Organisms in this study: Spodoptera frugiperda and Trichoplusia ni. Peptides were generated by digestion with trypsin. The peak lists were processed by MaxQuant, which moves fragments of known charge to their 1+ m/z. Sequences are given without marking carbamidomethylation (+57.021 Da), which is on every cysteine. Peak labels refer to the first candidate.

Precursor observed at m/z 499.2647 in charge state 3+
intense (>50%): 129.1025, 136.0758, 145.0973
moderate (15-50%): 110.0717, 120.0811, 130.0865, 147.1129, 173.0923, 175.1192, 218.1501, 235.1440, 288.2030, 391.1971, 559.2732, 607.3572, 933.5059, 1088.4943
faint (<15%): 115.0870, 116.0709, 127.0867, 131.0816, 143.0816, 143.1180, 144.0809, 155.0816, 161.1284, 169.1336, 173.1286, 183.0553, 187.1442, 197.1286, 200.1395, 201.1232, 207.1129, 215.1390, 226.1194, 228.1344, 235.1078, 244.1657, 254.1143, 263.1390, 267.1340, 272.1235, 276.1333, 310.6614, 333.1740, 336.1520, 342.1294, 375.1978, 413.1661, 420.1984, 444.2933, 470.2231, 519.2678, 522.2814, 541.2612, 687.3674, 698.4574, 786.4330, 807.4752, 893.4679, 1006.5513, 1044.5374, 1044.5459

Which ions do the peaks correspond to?
120.0811: immonium F
129.1025: y1-H2O
130.0865: y1-NH3
136.0758: immonium Y
145.0973: a2
147.1129: y1
155.0816: b2-H2O
173.0923: b2
200.1395: y2-H2O
201.1232: y2-NH3
207.1129: internal AY-CO
218.1501: y2
228.1344: internal VQ
235.1078: internal AY
235.1440: internal YV-CO
263.1390: internal YV
276.1333: internal QF
333.1740: y3
336.1520: b3
342.1294: internal PED
391.1971: internal YVQ
413.1661: internal PEDA
470.2231: internal KPED
522.2814: y9-H2O++
541.2612: y5-H2O
559.2732: y5
687.3674: y6
786.4330: y7
933.5059: y8
1044.5374: y9-NH3

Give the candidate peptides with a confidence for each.
TAYVQFVKPEDAK
Assignment confidence: confident
Alternatives: none in contention

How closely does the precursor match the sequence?
The calculated m/z comes out at 499.2646, for an error of +0.3 ppm.